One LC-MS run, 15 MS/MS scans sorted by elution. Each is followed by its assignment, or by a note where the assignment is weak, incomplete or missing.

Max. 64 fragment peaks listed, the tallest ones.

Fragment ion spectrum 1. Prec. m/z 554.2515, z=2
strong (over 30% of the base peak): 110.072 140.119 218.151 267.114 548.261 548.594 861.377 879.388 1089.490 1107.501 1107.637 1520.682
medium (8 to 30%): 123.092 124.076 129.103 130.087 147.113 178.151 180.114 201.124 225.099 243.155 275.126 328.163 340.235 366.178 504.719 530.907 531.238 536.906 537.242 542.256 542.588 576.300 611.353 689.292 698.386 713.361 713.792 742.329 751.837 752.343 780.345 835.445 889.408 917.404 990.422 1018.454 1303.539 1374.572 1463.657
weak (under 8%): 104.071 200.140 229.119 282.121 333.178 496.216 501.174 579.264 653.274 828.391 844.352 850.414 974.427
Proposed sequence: VEHYNHHTA - 0.99
Error: -0.8 ppm; Explained intensity: 34%; Bond coverage: 7 of 8; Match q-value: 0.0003; Order not fixed by the main ion series: N5-H6
Labelled peaks: 328.163 (y3), 579.264 (y5), 742.329 (y6), 879.388 (y7), 504.719 (y8++), 229.119 (b2), 366.178 (b3), 780.345 (b6), 917.404 (b7), 1018.454 (b8), 861.377 (y7-H2O), 990.422 (y8-H2O), 201.124 (a2), 889.408 (a7), 1107.501 (precursor), 110.072 (Imm-H)

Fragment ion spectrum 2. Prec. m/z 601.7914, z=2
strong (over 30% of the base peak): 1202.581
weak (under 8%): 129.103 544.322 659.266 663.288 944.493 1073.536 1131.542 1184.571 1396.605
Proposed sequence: EEERDQRVAA - 0.90
Error: -0.4 ppm; Explained intensity: 90%; Bond coverage: 3 of 9; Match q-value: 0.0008; Order not fixed by the main ion series: E3-D5, Q6-A10
Labelled peaks: 544.322 (y5), 944.493 (y8), 1073.536 (y9), 659.266 (b5), 1202.581 (precursor)

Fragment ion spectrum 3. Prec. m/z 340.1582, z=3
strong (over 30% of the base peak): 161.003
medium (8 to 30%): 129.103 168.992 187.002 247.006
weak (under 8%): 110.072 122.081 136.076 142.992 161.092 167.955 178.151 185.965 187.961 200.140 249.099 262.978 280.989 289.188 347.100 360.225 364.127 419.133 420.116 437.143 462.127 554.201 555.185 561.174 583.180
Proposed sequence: NEHDYAKAA - 0.90
Error: +1.2 ppm; Explained intensity: 9%; Bond coverage: 3 of 8; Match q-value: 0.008; Order not fixed by the main ion series: N1-Y5
Labelled peaks: 161.092 (y2), 289.188 (y3), 360.225 (y4), 364.127 (b3-NH3), 110.072 (Imm-H), 136.076 (Imm-Y)

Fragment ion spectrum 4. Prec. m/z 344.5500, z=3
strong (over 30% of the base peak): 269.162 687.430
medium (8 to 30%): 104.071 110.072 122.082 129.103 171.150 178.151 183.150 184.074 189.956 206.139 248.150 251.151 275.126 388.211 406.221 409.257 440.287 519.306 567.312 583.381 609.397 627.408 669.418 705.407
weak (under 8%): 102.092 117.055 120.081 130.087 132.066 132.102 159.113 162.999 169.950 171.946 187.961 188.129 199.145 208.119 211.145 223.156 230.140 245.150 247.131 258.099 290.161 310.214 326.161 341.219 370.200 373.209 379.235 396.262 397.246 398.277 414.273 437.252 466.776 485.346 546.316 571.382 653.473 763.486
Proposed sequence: KVVSVLHHL - 0.99
Error: -0.6 ppm; Explained intensity: 30%; Bond coverage: 6 of 8; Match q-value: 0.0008; Order not fixed by the main ion series: K1-V3
Labelled peaks: 132.102 (y1), 269.162 (y2), 406.221 (y3), 519.306 (y4), 705.407 (y6), 414.273 (b4), 763.486 (b7), 251.151 (y2-H2O), 388.211 (y3-H2O), 211.145 (b2-NH3), 310.214 (b3-NH3), 396.262 (b4-H2O), 397.246 (b4-NH3), 609.397 (b6-NH3), 437.252 (internal SVLH), 110.072 (Imm-H)

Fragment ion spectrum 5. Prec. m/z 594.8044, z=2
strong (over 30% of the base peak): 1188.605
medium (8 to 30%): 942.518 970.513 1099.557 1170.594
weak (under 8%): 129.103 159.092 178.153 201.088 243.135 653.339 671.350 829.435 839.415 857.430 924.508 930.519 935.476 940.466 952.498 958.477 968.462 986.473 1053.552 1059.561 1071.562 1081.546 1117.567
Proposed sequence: EERKQWLEA - 0.99
Error: +0.6 ppm; Explained intensity: 83%; Bond coverage: 6 of 8; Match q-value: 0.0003; Order not fixed by the main ion series: R3-Q5
Labelled peaks: 930.519 (y7), 1059.561 (y8), 671.350 (b5), 857.430 (b6), 970.513 (b7), 1099.557 (b8), 201.088 (y2-H2O), 653.339 (b5-H2O), 839.415 (b6-H2O), 952.498 (b7-H2O), 1081.546 (b8-H2O), 829.435 (a6), 942.518 (a7), 1071.562 (a8), 1188.605 (precursor), 159.092 (Imm-W)

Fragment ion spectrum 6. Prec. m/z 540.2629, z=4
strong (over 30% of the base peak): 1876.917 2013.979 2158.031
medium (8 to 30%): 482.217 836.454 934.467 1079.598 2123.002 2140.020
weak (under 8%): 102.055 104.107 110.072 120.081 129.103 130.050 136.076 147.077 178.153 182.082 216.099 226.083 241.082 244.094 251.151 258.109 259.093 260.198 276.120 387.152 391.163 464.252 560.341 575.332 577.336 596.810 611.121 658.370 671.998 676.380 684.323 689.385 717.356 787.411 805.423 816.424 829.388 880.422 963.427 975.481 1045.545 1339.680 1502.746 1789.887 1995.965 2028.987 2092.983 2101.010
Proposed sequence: GSHSMRYFFTSVSRPGRGE - 0.90
Error: +2.4 ppm; Explained intensity: 58%; Bond coverage: 8 of 18; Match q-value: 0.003; Order not fixed by the main ion series: M5-R6, T10-E19
Labelled peaks: 1045.545 (y10), 596.810 (y11++), 1339.680 (y12), 1502.746 (y13), 1789.887 (y15), 1876.917 (y16), 2013.979 (y17), 671.998 (y17+++), 2101.010 (y18), 130.050 (y1-H2O), 1995.965 (y17-H2O), 2158.031 (precursor), 102.055 (Imm-E), 110.072 (Imm-H), 120.081 (Imm-F), 136.076 (Imm-Y)

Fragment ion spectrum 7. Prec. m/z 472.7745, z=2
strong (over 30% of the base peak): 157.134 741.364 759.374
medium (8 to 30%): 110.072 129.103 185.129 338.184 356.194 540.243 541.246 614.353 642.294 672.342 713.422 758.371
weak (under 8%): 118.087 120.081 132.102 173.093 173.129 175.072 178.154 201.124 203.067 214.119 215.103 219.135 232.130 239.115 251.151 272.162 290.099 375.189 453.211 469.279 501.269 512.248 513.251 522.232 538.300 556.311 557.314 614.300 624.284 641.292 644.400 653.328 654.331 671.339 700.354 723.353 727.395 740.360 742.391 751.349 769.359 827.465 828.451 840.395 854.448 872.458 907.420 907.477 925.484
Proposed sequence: KSGEVLVNV - 0.80 / none of these - 0.20
Labelled peaks: 118.087 (y1), 232.130 (y2), 501.269 (b5), 614.353 (b6), 713.422 (b7), 827.465 (b8), 214.119 (y2-H2O), 215.103 (y2-NH3)
Probable co-eluting peptide: ALSDSIHTV/2 at m/z 471.75, with 185.129 (b2), 219.135 (y2), 272.162 (b3), 356.194 (y3), 469.279 (y4), 556.311 (y5), 671.339 (y6), 758.371 (y7)

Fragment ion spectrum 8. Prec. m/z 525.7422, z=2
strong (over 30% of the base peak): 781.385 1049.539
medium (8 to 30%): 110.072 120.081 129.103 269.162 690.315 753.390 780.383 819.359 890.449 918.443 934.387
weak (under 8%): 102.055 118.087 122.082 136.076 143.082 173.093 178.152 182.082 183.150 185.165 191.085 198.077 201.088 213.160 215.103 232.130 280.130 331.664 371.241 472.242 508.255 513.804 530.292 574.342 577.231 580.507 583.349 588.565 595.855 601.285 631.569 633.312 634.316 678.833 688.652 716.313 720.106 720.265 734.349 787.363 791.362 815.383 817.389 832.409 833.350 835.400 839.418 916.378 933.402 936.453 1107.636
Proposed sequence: SMKDDLENV - 0.95
Error: -0.1 ppm; Explained intensity: 18%; Bond coverage: 5 of 8; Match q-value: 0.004; Order not fixed by the main ion series: S1-M2, K3-D5
Labelled peaks: 118.087 (y1), 232.130 (y2), 832.409 (y7), 577.231 (b5), 690.315 (b6), 819.359 (b7), 933.402 (b8), 215.103 (y2-NH3), 815.383 (y7-NH3), 916.378 (b8-NH3), 191.085 (a2), 791.362 (a7), 102.055 (Imm-E)

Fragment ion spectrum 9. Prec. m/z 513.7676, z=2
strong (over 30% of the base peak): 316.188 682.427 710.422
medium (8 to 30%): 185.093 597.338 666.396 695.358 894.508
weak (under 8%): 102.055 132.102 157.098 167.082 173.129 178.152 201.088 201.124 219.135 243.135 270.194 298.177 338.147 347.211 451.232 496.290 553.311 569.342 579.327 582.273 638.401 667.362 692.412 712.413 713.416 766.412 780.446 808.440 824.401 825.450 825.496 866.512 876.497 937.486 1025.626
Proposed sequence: AEHLMLLEA - 0.90
Error: -0.9 ppm; Explained intensity: 11%; Bond coverage: 7 of 8; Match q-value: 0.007; Order not fixed by the main ion series: A1-E2
Labelled peaks: 201.088 (b2), 338.147 (b3), 451.232 (b4), 582.273 (b5), 695.358 (b6), 808.440 (b7), 937.486 (b8), 667.362 (a6), 780.446 (a7), 102.055 (Imm-E)

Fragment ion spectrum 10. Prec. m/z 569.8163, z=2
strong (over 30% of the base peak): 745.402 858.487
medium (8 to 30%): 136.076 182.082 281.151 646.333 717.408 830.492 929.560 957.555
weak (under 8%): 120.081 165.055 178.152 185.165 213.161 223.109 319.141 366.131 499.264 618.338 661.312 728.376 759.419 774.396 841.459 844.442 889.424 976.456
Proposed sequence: IRDNFVIVY - 0.99
Error: -0.2 ppm; Explained intensity: 92%; Bond coverage: 5 of 8; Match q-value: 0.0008; Order not fixed by the main ion series: I1-N4
Labelled peaks: 182.082 (y1), 281.151 (y2), 499.264 (b4), 646.333 (b5), 745.402 (b6), 858.487 (b7), 957.555 (b8), 728.376 (b6-NH3), 841.459 (b7-NH3), 618.338 (a5), 717.408 (a6), 830.492 (a7), 929.560 (a8), 185.165 (internal VI-CO), 213.161 (internal VI), 120.081 (Imm-F), 136.076 (Imm-Y)

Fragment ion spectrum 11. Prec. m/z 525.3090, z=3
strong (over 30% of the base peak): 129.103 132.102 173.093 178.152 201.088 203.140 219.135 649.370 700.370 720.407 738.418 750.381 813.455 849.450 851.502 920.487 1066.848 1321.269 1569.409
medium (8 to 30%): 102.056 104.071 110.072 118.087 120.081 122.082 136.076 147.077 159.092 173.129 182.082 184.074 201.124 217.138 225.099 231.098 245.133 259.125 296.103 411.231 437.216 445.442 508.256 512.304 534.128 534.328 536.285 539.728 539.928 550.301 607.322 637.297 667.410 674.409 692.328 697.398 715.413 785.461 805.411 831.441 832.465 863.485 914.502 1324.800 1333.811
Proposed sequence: no reliable match
A peptide near this m/z would explain some peaks: AEIDAHLVAL/2 at m/z 526.29, with 132.102 (y1), 201.088 (b2), 203.140 (y2), 637.297 (b6), 738.418 (y7), 750.381 (b7), 849.450 (b8), 851.502 (y8), 920.487 (b9)

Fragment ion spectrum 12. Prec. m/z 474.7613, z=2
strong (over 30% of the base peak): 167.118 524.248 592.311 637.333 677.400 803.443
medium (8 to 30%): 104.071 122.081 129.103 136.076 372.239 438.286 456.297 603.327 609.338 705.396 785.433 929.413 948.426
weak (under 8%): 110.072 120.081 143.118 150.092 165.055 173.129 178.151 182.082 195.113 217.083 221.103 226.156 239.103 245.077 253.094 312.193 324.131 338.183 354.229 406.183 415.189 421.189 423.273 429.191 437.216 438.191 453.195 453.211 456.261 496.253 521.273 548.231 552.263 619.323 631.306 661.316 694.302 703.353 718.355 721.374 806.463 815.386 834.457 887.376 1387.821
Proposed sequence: no reliable match

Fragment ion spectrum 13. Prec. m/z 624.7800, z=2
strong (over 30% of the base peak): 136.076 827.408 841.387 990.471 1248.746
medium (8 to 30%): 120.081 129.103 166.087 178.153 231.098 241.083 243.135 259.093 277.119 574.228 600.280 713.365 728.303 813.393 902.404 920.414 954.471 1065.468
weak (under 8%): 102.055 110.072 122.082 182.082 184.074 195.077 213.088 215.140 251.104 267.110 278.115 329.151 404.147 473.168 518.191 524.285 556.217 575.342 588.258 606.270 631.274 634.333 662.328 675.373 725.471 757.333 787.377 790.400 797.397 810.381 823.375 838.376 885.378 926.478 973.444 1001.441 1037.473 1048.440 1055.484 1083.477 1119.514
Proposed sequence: EEYNLRDYF - 0.99
Error: -0.3 ppm; Explained intensity: 50%; Bond coverage: 7 of 8; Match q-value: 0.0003; Order not fixed by the main ion series: R6-D7
Labelled peaks: 166.087 (y1), 329.151 (y2), 600.280 (y4), 713.365 (y5), 827.408 (y6), 990.471 (y7), 1119.514 (y8), 259.093 (b2), 920.414 (b7), 1083.477 (b8), 810.381 (y6-NH3), 973.444 (y7-NH3), 241.083 (b2-H2O), 404.147 (b3-H2O), 518.191 (b4-H2O), 631.274 (b5-H2O), 787.377 (b6-H2O), 902.404 (b7-H2O), 1065.468 (b8-H2O), 102.055 (a1), 231.098 (a2), 1055.484 (a8), 278.115 (internal YN), 120.081 (Imm-F), 136.076 (Imm-Y)

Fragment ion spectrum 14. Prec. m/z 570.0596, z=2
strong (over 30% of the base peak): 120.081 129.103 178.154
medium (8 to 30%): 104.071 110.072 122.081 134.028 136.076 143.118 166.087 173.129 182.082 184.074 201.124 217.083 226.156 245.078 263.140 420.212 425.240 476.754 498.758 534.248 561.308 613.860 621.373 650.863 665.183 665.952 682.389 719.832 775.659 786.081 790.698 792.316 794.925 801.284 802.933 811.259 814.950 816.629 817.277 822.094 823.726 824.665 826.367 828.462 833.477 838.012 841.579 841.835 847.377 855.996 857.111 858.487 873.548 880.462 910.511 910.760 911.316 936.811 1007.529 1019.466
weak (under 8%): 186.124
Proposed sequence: unidentified

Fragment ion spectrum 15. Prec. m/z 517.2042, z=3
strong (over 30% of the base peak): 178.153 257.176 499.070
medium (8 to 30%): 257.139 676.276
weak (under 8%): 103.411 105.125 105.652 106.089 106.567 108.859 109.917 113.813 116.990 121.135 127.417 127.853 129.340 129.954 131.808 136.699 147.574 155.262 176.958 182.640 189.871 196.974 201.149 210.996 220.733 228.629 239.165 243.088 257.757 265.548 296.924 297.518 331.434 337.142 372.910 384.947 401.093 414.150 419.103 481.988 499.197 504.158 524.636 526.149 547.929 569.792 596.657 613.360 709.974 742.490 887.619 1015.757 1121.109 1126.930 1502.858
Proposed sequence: none found

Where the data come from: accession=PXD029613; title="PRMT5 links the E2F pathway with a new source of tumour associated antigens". The sample analysed here came from Homo sapiens. Sample details: strain: HCT116; material: colon cancer cells. Take into account that no protease digestion was applied to these peptides. Acquired on Orbitrap Fusion Lumos.